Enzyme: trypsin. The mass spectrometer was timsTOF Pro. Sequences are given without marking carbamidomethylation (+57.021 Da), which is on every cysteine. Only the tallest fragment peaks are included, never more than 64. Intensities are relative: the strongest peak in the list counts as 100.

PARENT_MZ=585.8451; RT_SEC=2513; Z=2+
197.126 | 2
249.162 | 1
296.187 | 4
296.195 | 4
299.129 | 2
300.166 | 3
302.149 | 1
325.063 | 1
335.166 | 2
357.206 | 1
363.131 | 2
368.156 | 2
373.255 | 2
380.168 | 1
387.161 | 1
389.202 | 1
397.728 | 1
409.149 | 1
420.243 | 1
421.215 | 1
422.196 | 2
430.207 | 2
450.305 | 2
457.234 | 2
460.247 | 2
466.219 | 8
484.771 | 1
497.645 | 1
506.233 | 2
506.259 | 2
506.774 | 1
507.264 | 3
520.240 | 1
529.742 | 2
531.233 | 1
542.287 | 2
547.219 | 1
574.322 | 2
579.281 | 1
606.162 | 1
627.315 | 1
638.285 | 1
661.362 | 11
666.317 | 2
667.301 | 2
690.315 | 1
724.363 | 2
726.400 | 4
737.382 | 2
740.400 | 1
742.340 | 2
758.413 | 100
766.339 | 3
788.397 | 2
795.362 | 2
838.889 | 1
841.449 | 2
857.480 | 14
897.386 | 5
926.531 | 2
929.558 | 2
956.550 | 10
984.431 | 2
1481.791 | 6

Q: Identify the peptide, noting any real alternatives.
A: LTVVPSNSVVR
P(correct): 99%
Also possible: nothing close

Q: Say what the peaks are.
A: 373.255 is y3, 661.362 is y6, 758.413 is y7, 857.480 is y8, 956.550 is y9, 740.400 is y7-H2O, 420.243 is y8-H2O++, 197.126 is b2-H2O, 296.195 is b3-H2O

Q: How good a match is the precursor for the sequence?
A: m/z (calc) = 585.8457; error = -1.0 ppm.

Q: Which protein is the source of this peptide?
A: Neural cell adhesion molecule L1 (LOC113065522, A0A6P6M7E3, Carassius auratus), residues 239 to 249; number of other genes with the same peptide: 37.

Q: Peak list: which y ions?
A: y3, y6, y7, y8 and y9.